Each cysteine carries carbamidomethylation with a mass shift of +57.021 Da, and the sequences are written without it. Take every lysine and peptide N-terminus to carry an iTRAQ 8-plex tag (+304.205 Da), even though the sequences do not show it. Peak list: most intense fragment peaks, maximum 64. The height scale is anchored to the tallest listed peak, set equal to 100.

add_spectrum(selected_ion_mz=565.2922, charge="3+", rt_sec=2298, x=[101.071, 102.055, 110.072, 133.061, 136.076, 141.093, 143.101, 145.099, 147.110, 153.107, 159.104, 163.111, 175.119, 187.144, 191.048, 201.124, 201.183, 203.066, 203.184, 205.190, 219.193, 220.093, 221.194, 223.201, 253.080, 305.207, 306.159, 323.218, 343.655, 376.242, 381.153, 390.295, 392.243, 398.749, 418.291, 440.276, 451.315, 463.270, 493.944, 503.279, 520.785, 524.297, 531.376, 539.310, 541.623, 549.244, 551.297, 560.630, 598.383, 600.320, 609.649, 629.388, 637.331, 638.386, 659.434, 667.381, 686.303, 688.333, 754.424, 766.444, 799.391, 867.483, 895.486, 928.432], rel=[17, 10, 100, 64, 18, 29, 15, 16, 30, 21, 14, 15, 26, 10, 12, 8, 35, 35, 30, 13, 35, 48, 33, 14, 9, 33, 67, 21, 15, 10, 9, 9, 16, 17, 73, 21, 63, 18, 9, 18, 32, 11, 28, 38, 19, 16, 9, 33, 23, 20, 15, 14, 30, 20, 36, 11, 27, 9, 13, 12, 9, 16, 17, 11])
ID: SFVQEIHQDMR - 99%
Chemical formula: C66[13C]7H116N21[15N]O22S
Precursor mass error: -0.8 ppm
Bonds covered: 9 of 10
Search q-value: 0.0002
Stretches of unproven order: Q8-D9
Fragment ions:
ion	m/z
imm. Q	101.071
imm. E	102.055
imm. H	110.072
y1	175.119
y2	306.159
y5(2+)	343.655
int. HQD	381.153
b1	392.243
b2	539.310
y4	549.244
b3	638.386
y5	686.303
b4	766.444
y6	799.391
a5	867.483
b5	895.486
y7	928.432

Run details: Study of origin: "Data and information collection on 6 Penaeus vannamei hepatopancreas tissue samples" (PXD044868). Species sampled: Penaeus vannamei. Experimental condition: material: hepatopancreas; treatment: white spot syndrome virus infection; time: 12 h post infection. enzyme=trypsin. Instrument of acquisition: Q Exactive HF.